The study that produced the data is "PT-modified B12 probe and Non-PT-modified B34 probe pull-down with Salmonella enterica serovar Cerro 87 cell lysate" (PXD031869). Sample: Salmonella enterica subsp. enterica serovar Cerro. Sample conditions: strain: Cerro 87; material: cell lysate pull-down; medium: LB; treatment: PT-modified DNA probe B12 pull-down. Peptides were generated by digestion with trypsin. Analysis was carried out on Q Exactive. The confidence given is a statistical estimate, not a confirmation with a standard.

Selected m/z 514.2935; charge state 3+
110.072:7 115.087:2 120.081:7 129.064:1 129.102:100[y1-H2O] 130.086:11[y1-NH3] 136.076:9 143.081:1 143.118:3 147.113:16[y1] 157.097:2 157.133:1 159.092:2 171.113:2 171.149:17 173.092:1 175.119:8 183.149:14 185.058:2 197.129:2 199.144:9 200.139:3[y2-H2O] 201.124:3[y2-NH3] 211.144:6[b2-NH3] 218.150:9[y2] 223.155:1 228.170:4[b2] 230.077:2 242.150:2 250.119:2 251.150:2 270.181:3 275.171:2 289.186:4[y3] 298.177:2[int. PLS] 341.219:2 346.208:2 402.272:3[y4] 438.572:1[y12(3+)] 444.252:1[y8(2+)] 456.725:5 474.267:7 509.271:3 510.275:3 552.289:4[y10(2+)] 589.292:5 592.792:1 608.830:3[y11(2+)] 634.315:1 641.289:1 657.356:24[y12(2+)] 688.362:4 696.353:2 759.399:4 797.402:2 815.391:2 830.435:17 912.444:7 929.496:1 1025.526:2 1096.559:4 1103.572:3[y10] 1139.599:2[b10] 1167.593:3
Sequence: VKPLSEVRDDIAAK
ID confidence: 0.99
Runners-up: none close
Theoretical neutral mass: 1539.8621 Da | Precursor mass error: -2.2 ppm | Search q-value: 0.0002 | Observed mass: 1539.859 Da | Order not fixed by the main ion series: V1-K2, S5-E6, V7-D10